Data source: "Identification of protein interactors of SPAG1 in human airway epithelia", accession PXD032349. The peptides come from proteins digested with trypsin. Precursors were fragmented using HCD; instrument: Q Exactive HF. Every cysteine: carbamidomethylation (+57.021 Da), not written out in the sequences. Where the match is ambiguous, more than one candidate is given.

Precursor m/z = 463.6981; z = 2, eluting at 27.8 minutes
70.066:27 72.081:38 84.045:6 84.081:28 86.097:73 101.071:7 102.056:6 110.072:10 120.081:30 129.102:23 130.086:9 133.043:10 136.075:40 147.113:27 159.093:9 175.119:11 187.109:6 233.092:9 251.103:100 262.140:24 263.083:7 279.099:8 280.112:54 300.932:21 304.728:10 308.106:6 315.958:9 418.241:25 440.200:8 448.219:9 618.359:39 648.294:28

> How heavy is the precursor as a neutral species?
Subtract 1.00728 from the m/z and multiply the result by 2: 925.382 Da.

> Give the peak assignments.
ion	m/z
y1 +K	147.113
y2 +D	262.140
y3 +W	448.219
y5 +AE	648.294
b2 +DY	279.099
y1-18	129.102
y1-17	130.086
a2	251.103
immonium E-18	84.045
immonium K-17	84.081
immonium E	102.056
immonium Y	136.075
immonium W	159.093

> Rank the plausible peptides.
DYAEWDK (good)

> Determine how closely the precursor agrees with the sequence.
Error -0.1 ppm vs. calculated m/z 463.6982.

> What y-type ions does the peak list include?
y1, y2, y3 and y5.

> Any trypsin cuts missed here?
None were missed.

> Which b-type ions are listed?
b2.